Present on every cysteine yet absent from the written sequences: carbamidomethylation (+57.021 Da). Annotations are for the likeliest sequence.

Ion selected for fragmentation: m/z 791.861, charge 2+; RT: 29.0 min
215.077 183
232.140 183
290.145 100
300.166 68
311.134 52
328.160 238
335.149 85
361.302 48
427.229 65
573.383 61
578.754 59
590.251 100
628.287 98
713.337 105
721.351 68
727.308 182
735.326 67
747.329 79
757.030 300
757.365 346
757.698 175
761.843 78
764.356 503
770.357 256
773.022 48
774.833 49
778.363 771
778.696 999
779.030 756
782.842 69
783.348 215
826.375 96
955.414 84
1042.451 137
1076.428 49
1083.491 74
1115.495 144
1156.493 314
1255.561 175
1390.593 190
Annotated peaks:
mz,ion
232.140,y_2
590.251,y_5
727.308,y_6
826.375,y_7
955.414,y_8
1042.451,y_9
1156.493,y_10
578.754,y_10^2+
1255.561,y_11
628.287,y_11^2+
713.337,y_13^2+
215.077,b_2
328.160,b_3
427.229,b_4
311.134,b_3-17
1390.593,b_13-18
300.166,a_3
783.348,parent-17^2+
Best match: (carb)-NGLVNSEVHNEDGR
Match probability: 99%
Other contenders: none
PTMs: carbamylation on the N-terminus; Molecular formula: C62H99N23O26; Theoretical neutral mass: 1581.7132 Da; Matched intensity: 33%; Backbone bonds with an ion: 10 of 13; Protein: Transmembrane protein 106B (TMEM106B, Q9NUM4); Residues: 28-41; Taxon: Homo sapiens; Observed mass: 1581.707 Da; Order not shown by the fragments: N10-D12, G13-R14

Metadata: The sample was obtained from Homo sapiens. Conditions of this sample: strain: BT-474; material: cultured breast cancer cells; extract: full proteome, hydrophilic strong anion exchange fractionation; fraction: 12. Protein cleavage by trypsin. Fragmentation: HCD.